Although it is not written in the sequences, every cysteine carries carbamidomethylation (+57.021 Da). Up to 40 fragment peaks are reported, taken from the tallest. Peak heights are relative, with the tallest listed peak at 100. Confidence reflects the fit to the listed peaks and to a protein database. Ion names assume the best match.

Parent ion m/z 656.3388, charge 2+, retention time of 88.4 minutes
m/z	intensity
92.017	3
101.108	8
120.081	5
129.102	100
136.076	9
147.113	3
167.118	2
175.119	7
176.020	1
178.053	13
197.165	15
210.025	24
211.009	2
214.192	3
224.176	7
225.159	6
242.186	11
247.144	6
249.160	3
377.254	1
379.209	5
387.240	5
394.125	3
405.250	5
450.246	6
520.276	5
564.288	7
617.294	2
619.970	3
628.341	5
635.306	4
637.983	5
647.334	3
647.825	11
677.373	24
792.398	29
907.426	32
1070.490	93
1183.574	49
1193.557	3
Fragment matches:
* 1070.490 = y9
* 1183.574 = y10
* 907.426 = y8
* 792.398 = y7
* 677.373 = y6
* 242.186 = b2
* 647.825 = precursor-NH3(2+)
* 136.076 = immonium Y
* 101.108 = a1
* 175.119 = y1
* 224.176 = b2-H2O
* 564.288 = y5
* 225.159 = b2-NH3
* 450.246 = y4
* 387.240 = b3-H2O
* 120.081 = immonium F
* 405.250 = b3
* 520.276 = b4
* 379.209 = y3
* 635.306 = b5
* 214.192 = a2
* 647.334 = precursor-H2O(2+)
* 394.125 = int(YDD)
* 617.294 = b5-H2O
* 377.254 = a3
Call: KLYDDLNAGFR
ID confidence: confident
Chemical formula: C59H90N16O18
Theoretical neutral mass: 1310.6619 Da
Error: +0.9 ppm
Matched intensity: 64%
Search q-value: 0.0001

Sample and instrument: Source species: Arabidopsis thaliana. Sample conditions: strain: Col-0; material: flower buds. enzyme=trypsin. Note that the instrument was Q Exactive.